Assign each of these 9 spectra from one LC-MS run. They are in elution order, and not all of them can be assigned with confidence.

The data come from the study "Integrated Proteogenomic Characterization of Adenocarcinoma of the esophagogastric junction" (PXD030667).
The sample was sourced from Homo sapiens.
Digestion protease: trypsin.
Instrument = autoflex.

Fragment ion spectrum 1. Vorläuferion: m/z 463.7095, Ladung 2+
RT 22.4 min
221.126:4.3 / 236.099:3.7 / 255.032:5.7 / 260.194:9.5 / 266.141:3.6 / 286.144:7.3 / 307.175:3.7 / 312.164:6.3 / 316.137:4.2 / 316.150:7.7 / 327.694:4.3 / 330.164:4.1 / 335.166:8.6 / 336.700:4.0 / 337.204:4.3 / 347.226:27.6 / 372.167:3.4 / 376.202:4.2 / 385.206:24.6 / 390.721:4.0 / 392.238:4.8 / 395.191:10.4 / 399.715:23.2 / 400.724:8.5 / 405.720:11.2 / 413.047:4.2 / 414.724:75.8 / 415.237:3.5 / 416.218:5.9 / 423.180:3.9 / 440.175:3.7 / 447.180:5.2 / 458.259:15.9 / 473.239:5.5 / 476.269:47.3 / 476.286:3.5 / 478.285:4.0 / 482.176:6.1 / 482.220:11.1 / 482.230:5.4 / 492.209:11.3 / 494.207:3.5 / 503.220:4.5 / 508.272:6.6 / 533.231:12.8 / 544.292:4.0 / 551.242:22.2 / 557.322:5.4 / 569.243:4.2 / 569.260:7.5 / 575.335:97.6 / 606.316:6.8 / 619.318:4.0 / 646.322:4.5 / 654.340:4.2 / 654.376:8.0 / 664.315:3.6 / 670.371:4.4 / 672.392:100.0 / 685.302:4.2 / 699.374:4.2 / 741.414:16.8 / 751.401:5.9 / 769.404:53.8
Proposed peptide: SS[Phospho]PVESLK
Assignment confidence: 75%
Could also be: S[Phospho]SPVESLK (25%)
Fragment matches for the first candidate: y2 at 260.194, y3 at 347.226, y4 at 476.269, y5 at 575.335, y6 at 672.392, y6 2+ at 336.700, b2 at 255.032, y4-H2O at 458.259, y5-H2O at 557.322, y6-H2O at 654.376, y6-H2O 2+ at 327.694, y7-H3PO4 at 741.414, b5-H3PO4 at 482.220, b6-H3PO4 at 569.260, precursor-H3PO4 2+ at 414.724, int. VES at 316.150, int. ESL at 330.164

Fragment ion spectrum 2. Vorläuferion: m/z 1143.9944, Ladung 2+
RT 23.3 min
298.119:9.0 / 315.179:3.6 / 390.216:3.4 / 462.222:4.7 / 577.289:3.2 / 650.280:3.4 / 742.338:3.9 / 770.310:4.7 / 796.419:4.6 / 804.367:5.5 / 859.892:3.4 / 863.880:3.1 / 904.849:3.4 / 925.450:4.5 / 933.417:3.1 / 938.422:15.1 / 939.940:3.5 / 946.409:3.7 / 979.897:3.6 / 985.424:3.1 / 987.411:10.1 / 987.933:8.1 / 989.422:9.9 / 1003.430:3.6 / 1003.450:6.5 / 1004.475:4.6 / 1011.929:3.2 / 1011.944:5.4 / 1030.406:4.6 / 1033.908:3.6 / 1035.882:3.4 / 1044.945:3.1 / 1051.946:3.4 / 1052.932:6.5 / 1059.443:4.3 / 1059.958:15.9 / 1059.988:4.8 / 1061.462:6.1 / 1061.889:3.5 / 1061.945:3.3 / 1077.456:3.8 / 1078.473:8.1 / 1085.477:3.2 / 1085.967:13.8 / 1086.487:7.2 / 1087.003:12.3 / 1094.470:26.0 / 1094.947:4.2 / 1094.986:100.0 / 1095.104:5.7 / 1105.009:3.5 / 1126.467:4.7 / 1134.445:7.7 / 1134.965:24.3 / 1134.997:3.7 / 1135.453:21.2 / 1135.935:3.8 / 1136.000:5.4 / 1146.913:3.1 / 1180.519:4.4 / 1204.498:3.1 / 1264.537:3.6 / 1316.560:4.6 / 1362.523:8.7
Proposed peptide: AIEPQKEEADENYNS[Phospho]VNTR
Assignment confidence: 70%
Could also be: AIEPQKEEADENYNSVNT[Phospho]R (20%)
Fragment matches for the first candidate: y3 at 390.216, y6 at 770.310, y11 at 1362.523, y16 2+ at 987.411, y17 2+ at 1051.946, b7 at 796.419, b8 at 925.450, y8-NH3 at 1030.406, y9-H3PO4 at 1078.473, y11-H3PO4 at 1264.537, y16-H3PO4 2+ at 938.422, precursor-H2O 2+ at 1134.997

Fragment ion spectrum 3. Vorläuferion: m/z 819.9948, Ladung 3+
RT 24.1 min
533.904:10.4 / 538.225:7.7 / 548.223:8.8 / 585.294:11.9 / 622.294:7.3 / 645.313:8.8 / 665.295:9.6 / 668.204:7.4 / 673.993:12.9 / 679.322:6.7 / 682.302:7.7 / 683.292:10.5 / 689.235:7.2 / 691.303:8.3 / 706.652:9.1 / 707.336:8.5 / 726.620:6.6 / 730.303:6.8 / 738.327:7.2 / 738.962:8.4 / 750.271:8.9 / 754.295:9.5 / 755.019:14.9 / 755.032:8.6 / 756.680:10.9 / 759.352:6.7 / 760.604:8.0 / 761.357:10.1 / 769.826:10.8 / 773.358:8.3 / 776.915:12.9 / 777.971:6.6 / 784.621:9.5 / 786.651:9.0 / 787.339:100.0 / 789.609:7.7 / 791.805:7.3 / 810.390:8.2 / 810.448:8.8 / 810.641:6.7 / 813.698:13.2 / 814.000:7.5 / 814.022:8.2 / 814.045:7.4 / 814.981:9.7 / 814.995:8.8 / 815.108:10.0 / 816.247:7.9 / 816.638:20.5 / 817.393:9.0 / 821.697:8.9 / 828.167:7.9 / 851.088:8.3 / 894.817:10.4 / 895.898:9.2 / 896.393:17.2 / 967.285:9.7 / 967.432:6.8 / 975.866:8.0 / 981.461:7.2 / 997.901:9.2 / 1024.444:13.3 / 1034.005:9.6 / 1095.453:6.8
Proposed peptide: GWS[Phospho]QEGPVKS[Phospho]PAEC[Carbamidomethyl]REEHSK
Assignment confidence: 40%
Could also be: GWS[Phospho]QEGPVKSPAEC[Carbamidomethyl]REEHS[Phospho]K (15%); anything else (45%)
Fragment matches for the first candidate: y15 2+ at 895.898, y17 2+ at 1024.444, b5 at 668.204, precursor-H3PO4 3+ at 787.339, precursor-H2O 3+ at 814.000, y15 2+ M+1 at 896.393

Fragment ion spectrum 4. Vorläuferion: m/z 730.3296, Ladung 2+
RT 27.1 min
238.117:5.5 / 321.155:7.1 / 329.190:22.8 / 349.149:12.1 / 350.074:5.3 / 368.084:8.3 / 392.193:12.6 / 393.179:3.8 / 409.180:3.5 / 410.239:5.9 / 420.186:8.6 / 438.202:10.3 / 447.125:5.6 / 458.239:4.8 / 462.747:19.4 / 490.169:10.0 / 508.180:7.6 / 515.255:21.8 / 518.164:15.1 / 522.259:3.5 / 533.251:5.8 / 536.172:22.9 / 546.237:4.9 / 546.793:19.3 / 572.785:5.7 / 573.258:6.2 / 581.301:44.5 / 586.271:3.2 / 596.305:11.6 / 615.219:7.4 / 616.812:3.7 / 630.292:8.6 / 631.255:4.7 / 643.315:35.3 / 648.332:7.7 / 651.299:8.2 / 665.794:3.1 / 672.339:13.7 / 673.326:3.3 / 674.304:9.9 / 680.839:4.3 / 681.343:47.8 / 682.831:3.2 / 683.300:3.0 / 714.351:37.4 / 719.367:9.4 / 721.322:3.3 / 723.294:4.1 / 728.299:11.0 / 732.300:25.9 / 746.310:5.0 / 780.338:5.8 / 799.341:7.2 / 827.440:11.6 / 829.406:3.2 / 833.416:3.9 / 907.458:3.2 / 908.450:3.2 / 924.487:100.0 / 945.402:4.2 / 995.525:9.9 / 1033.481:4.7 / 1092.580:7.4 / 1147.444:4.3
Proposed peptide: EAS[Phospho]PAPLAQGEPGR
Assignment confidence: 99%
Could also be: none in contention
Precursor error: -4.0 ppm
Fragment matches: y3 at 329.190, y4 at 458.239, y5 at 515.255, y6 at 643.315, y7 at 714.351, y8 at 827.440, y9 at 924.487, y9 2+ at 462.747, y10 at 995.525, y11 at 1092.580, y11 2+ at 546.793, y12 2+ at 630.292, b3 at 368.084, b5 at 536.172, b7 at 746.310, b9 at 945.402, y9-NH3 at 907.458, y12-H3PO4 2+ at 581.301, b3-H2O at 350.074, b4-H2O at 447.125, b5-H3PO4 at 438.202, b5-H2O at 518.164, b6-H2O at 615.219, b7-H3PO4 at 648.332, b7-H2O at 728.299, b8-H3PO4 at 719.367, b8-H2O at 799.341, a5 at 508.180, precursor-H3PO4 2+ at 681.343, precursor-H2O 2+ at 721.322, int. PLAQ at 410.239, int. PLAQGE at 596.305

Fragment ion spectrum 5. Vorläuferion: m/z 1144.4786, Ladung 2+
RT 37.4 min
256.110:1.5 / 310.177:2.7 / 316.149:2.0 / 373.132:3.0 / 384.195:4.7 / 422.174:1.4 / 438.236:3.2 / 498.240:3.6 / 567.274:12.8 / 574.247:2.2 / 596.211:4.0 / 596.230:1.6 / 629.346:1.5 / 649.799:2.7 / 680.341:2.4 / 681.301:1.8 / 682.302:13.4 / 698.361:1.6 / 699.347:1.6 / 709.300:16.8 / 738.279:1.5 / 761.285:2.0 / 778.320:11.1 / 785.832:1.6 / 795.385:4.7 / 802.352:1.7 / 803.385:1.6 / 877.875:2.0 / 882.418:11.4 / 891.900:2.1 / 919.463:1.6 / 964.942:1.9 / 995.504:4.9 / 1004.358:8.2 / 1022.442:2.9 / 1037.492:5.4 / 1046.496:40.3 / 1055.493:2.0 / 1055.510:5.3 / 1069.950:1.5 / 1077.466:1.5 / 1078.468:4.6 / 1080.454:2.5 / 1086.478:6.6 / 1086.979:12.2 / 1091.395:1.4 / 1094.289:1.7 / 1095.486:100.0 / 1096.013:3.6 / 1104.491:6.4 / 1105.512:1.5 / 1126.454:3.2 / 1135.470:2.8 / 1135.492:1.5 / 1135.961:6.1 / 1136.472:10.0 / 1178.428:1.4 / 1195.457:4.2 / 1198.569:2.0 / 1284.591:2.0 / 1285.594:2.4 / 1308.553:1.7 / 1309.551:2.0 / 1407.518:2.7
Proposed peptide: RTGS[Phospho]NIS[Phospho]GASSDISLDEQYK
Assignment confidence: 75%
Could also be: RT[Phospho]GSNIS[Phospho]GASSDISLDEQYK (20%)
Fragment matches for the first candidate: y2 at 310.177, y3 at 438.236, y4 at 567.274, y5 at 682.302, y6 at 795.385, y7 at 882.418, y8 at 995.504, y11 at 1284.591, b5 at 596.211, b6 at 709.300, b9 at 1004.358, b10 at 1091.395, b11 at 1178.428, b4-H3PO4 at 384.195, b5-H3PO4 at 498.240, b7-H3PO4 at 778.320, b11-H3PO4 at 1080.454, b12-H3PO4 at 1195.457, b13-H3PO4 at 1308.553, b14-H2O 2+ at 738.279, b19-H3PO4 2+ at 1022.442, a6 at 681.301, precursor-H3PO4 2+ at 1095.486, precursor-H2O 2+ at 1135.470, precursor-NH3 2+ at 1135.961, int. SDI at 316.149, int. DEQ at 373.132, precursor-NH3 2+ M+1 at 1136.472, y11 M+1 at 1285.594, b13-H3PO4 M+1 at 1309.551

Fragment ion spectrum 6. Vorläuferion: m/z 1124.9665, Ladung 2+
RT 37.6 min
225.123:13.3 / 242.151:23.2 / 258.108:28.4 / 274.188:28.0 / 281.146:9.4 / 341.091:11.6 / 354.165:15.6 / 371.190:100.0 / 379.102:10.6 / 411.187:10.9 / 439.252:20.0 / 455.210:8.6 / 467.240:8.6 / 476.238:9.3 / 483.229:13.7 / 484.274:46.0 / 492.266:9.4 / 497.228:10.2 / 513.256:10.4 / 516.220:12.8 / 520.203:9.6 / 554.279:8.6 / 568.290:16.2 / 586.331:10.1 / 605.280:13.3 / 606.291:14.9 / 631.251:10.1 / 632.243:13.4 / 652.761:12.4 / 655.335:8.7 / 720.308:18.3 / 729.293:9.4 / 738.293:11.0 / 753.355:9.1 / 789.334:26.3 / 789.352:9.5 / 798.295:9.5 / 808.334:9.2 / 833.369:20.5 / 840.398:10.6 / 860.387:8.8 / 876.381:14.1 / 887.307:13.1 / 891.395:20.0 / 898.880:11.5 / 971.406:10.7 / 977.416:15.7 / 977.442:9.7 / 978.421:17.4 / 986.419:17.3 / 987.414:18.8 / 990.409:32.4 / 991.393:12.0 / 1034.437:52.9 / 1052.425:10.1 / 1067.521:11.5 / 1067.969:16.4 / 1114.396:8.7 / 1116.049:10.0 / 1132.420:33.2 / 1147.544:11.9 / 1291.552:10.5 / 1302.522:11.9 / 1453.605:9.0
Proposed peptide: LQELESC[Carbamidomethyl]SGLGSTS[Phospho]DDTDVR
Assignment confidence: 95%
Could also be: none in contention
Precursor error: -0.8 ppm
Fragment matches: y2 at 274.188, y5 at 605.280, y6 at 720.308, y7 at 887.307, y10 at 1132.420, y12 at 1302.522, b2 at 242.151, b3 at 371.190, b4 at 484.274, b7 at 860.387, y7-H3PO4 at 789.334, y9-H3PO4 at 977.416, y10-H3PO4 at 1034.437, y10-H2O at 1114.396, y11-H3PO4 at 1147.544, y13-H3PO4 at 1291.552, b2-NH3 at 225.123, b3-NH3 at 354.165, b9-H2O at 986.419, b9-NH3 at 987.414, int. QE at 258.108, y9-H3PO4 M+1 at 978.421

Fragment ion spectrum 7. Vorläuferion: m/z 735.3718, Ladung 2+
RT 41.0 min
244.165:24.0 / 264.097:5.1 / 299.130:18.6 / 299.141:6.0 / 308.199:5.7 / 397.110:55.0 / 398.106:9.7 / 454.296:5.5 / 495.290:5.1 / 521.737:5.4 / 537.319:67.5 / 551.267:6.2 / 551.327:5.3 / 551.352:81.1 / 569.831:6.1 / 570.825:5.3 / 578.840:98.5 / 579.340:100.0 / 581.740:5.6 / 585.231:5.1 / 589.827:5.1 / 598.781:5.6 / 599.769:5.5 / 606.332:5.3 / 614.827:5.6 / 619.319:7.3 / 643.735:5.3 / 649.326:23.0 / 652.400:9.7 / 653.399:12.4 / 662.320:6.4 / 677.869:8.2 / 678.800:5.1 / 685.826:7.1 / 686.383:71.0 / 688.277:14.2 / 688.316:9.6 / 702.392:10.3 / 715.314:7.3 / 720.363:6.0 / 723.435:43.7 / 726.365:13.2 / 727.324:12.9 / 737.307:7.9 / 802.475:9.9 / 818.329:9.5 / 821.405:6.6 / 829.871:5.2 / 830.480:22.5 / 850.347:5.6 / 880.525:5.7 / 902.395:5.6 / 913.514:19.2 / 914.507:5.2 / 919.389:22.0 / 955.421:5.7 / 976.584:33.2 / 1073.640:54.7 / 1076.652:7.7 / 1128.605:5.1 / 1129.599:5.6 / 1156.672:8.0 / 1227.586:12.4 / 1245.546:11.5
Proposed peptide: SQT[Phospho]PPGVATPPIPK
Assignment confidence: 70%
Could also be: S[Phospho]QTPPGVATPPIPK (25%)
Fragment matches for the first candidate: y2 at 244.165, y4 at 454.296, y5 at 551.352, y6 at 652.400, y7 at 723.435, y10 at 976.584, y11 at 1073.640, y11 2+ at 537.319, b3 at 397.110, b8 at 818.329, b9 at 919.389, y12-H3PO4 at 1156.672, y12-H3PO4 2+ at 578.840, y12-NH3 2+ at 619.319, b3-H3PO4 at 299.130, b7-H3PO4 at 649.326, b8-H3PO4 at 720.363, b9-H3PO4 at 821.405, b12-H3PO4 at 1128.605, precursor-H3PO4 2+ at 686.383, precursor-H2O 2+ at 726.365, y12-H3PO4 2+ M+1 at 579.340, b12-H3PO4 M+1 at 1129.599

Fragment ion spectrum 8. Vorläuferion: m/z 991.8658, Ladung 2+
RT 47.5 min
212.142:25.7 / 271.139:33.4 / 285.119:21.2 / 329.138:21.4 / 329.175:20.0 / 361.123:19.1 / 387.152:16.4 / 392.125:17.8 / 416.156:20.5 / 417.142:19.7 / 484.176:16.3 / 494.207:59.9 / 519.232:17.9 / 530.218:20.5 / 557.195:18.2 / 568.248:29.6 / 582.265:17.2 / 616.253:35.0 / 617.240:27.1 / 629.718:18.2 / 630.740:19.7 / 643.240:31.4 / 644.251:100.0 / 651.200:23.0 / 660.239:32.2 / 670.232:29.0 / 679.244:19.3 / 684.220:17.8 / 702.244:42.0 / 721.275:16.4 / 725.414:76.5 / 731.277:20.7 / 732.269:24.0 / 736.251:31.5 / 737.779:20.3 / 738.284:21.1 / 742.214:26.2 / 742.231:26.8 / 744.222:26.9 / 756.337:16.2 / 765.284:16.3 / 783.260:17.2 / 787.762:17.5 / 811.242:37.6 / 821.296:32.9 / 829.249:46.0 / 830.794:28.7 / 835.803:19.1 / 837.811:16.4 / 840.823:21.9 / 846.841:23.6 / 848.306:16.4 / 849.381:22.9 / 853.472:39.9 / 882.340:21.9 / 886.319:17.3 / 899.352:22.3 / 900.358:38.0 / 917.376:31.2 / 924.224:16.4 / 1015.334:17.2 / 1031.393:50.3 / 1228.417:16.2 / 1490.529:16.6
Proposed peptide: SGAMS[Phospho]PMSWNSDASTSEAS
Assignment confidence: 65%
Could also be: S[Phospho]GAMSPMSWNSDASTSEAS (25%)
Fragment matches for the first candidate: y5 at 494.207, b7 at 742.231, b8 at 829.249, b9 at 1015.334, b5-H3PO4 at 416.156, b7-H3PO4 at 644.251, b8-H3PO4 at 731.277, b8-H2O at 811.242, b9-H3PO4 at 917.376, b10-H3PO4 at 1031.393, int. PMSWN at 616.253

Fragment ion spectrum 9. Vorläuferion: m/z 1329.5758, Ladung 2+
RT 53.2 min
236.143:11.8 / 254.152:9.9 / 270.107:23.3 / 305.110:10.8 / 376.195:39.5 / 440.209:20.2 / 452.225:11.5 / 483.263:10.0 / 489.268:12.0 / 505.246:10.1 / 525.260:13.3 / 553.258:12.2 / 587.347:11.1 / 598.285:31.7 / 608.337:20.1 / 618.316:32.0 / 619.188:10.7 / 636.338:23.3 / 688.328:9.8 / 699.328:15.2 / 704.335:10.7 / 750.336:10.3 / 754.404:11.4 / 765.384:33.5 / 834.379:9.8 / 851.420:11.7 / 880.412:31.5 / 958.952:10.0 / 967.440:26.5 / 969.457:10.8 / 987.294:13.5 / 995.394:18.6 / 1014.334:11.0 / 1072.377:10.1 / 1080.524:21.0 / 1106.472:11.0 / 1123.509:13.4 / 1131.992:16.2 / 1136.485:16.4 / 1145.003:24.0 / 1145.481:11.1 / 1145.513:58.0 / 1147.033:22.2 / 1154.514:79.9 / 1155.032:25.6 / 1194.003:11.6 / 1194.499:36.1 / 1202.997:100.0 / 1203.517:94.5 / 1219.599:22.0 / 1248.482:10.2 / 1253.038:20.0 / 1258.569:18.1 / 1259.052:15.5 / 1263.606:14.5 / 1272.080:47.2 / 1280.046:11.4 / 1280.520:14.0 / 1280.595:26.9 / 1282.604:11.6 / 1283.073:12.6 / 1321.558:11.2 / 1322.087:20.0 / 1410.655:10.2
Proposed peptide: GPVPGDLSQTS[Phospho]EDQSLSDFEISNR
Assignment confidence: 40%
Could also be: GPVPGDLSQTSEDQS[Phospho]LSDFEISNR (35%); GPVPGDLSQT[Phospho]SEDQSLSDFEISNR (10%)
Fragment matches for the first candidate: y3 at 376.195, y4 at 489.268, y5 at 618.316, y6 at 765.384, y7 at 880.412, y8 at 967.440, y9 at 1080.524, y12 at 1410.655, y21 2+ at 1202.997, b3 at 254.152, b7 at 636.338, b9 at 851.420, b12 at 1248.482, y20-H2O 2+ at 1145.481, y21-H2O 2+ at 1194.003, y21-NH3 2+ at 1194.499, b3-H2O at 236.143, b6-H2O at 505.246, b9-NH3 at 834.379, a7 at 608.337, precursor-H3PO4 2+ at 1280.595, int. PGD at 270.107